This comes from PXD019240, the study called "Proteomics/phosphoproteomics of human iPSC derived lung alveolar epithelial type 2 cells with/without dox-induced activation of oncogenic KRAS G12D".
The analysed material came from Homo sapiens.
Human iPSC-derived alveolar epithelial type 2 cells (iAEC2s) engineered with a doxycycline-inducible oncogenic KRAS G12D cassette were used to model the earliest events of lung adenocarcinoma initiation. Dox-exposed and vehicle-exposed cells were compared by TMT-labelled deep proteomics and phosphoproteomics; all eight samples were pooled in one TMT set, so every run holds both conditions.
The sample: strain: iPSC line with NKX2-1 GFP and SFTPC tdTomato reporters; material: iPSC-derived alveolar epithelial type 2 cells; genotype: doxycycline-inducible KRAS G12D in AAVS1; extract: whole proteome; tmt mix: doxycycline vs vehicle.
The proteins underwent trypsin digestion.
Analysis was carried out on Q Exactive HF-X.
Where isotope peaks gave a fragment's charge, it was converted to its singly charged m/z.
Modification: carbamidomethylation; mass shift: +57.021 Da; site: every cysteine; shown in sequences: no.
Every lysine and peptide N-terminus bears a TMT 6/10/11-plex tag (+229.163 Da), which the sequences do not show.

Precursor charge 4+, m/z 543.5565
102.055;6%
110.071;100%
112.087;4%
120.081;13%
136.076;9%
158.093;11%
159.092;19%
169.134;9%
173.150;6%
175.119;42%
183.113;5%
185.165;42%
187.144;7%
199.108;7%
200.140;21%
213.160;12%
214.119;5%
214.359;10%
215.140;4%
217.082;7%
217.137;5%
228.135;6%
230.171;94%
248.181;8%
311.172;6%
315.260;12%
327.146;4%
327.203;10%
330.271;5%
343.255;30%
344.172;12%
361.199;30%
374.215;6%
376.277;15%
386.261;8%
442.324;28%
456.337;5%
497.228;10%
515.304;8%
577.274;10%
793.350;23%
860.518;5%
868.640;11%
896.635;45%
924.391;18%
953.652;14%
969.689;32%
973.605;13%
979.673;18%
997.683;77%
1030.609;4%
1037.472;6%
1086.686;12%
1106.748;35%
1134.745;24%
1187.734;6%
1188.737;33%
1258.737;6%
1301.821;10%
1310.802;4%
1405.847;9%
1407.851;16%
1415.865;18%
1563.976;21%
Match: LVPKTHLMSESEWR (confidence 0.99)
Molecular formula: C92[13C]8H161N23[15N]2O26S; Calculated mass: 2170.1974 Da; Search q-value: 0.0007; Source protein: Cyclin-dependent kinases regulatory subunit 1 (CKS1B, P61024); Location: 31-44; Organism: Homo sapiens; Order not shown by the fragments: P3-K4, S9-E10, S11-E12
Assignments: 175.119 -> y1 +R | 361.199 -> y2 +W | 577.274 -> y4 +SE | 793.350 -> y6 +SE | 924.391 -> y7 +M | 1037.472 -> y8 +L | 343.255 -> b1 +L | 442.324 -> b2 +V | 896.635 -> b4 +PK | 997.683 -> b5 +T | 1134.745 -> b6 +H | 158.093 -> y1-17 | 344.172 -> y2-17 | 979.673 -> b5-18 | 315.260 -> a1 | 868.640 -> a4 | 969.689 -> a5 | 1106.748 -> a6 | 217.082 -> internal-SE | 102.055 -> immonium E | 110.071 -> immonium H | 112.087 -> immonium R-17 | 159.092 -> immonium W | 230.171 -> intact tag